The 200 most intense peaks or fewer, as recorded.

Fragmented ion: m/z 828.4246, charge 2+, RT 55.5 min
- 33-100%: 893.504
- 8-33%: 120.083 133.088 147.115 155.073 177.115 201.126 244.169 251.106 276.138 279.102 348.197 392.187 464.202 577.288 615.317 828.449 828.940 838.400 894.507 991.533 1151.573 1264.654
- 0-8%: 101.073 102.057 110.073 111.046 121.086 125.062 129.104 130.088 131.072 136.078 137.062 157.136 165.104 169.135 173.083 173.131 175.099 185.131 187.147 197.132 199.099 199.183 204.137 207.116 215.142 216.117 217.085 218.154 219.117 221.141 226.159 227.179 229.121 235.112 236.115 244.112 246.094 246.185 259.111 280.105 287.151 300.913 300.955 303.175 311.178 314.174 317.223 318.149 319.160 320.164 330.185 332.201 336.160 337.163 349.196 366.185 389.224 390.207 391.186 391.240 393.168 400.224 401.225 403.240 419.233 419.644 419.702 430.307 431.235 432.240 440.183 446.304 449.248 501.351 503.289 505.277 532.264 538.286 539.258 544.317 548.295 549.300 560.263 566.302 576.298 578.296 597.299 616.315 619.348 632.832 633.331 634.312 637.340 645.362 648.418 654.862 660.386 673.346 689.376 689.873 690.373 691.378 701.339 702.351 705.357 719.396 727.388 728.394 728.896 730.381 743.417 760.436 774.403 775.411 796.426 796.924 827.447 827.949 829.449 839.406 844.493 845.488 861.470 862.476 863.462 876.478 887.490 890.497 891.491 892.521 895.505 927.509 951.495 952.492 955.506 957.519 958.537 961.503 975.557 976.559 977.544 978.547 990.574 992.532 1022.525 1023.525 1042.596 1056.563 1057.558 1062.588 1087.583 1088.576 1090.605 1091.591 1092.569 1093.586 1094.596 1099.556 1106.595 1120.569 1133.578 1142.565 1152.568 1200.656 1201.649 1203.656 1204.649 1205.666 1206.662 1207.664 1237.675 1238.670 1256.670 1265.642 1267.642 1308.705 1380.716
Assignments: 102.057 imm. E; 110.073 imm. H; 120.083 imm. F; 121.086 imm. F isotope; 129.104 y1-H2O; 130.088 y1-NH3; 136.078 imm. Y; 147.115 y1; 226.159 y2-H2O; 244.169 y2; 251.106 a2; 279.102 b2; 280.105 b2 isotope; 314.174 internal IEA; 391.240 y3; 392.187 b3; 419.702 y6²⁺; 505.277 b4; 632.832 y10²⁺; 633.331 y10²⁺ isotope; 634.312 b5; 637.340 y5-CH4SO; 689.376 y11²⁺; 689.873 y11²⁺ isotope; 701.339 y5; 705.357 b6; 774.403 y6-CH4SO; 775.411 y6-CH4SO isotope; 796.426 precursor-CH4SO²⁺; 796.924 precursor-CH4SO²⁺ isotope; 838.400 y6; 839.406 y6 isotope; 887.490 y7-CH4SO; 927.509 a8; 951.495 y7; 952.492 y7 isotope; 955.506 b8; 1022.525 y8; 1023.525 y8 isotope; 1151.573 y9; 1152.568 y9 isotope; 1200.656 y10-CH4SO; 1201.649 y10-CH4SO isotope; 1264.654 y10
Shortlist: {"DYIIEAIHYM(ox)FPK": "secure"}
Molecular formula: C79H114N16O21S
Monoisotopic mass: 1654.8065 Da
Share of listed intensity explained: 25%
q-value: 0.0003
Neutral mass: 1654.835 Da
Probable co-eluting peptide: SLFAFVTFKPQNEK (2+, m/z 828.46): 201.126 b2; 348.197 b3; 419.233 b4; 566.302 b5; 615.317 y5; 743.417 y6; 991.533 y8; 1090.605 y9; 1237.675 y10; 1308.705 y11

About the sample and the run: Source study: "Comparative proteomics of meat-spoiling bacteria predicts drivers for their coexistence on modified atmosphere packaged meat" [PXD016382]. Experimental condition: material: bacterial cells; medium: meat simulation medium; time: exponential growth phase. Proteins were subjected to digestion with trypsin. The spectra come from Q Exactive HF-X, and fragmentation was by HCD.